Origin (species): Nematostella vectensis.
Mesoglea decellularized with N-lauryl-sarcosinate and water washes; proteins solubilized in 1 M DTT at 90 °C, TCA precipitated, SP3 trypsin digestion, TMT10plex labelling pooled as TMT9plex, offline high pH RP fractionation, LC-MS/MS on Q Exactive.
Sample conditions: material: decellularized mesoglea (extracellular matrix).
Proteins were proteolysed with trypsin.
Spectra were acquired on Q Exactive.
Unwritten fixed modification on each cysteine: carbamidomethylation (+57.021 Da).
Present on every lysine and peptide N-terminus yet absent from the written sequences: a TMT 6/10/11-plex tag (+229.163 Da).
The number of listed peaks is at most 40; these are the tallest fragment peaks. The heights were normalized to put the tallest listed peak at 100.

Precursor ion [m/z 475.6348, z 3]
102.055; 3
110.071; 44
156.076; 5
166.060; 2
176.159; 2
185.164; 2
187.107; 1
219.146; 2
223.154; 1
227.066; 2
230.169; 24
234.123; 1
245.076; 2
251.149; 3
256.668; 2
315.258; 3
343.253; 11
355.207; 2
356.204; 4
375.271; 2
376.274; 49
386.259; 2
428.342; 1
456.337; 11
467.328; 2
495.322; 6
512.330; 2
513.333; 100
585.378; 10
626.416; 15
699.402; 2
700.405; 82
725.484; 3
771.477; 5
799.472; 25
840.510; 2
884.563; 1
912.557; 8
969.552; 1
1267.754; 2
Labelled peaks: [(376.27, "y1 +K"), (513.33, "y2 +H"), (626.42, "y3 +L"), (725.48, "y4 +V"), (840.51, "y5 +D"), (969.55, "y6 +E"), (343.25, "b1 +L"), (456.34, "b2 +I"), (585.38, "b3 +E"), (700.41, "b4 +D"), (799.47, "b5 +V"), (912.56, "b6 +L"), (495.32, "y2-H2O"), (315.26, "a1"), (428.34, "a2"), (771.48, "a5"), (884.56, "a6"), (223.15, "int(LH-CO)"), (227.07, "int(ED-H2O)"), (245.08, "int(ED)"), (251.15, "int(LH)"), (102.06, "immonium E"), (110.07, "immonium H"), (230.17, "intact tag")]
Peptide matches:
#1 LIEDVLHK, 99%
Chemical formula: C60[13C]8H115N13[15N]2O17
Calculated monoisotopic mass: 1423.8804 Da
Precursor mass error: +1.5 ppm
Intensity explained: 92%
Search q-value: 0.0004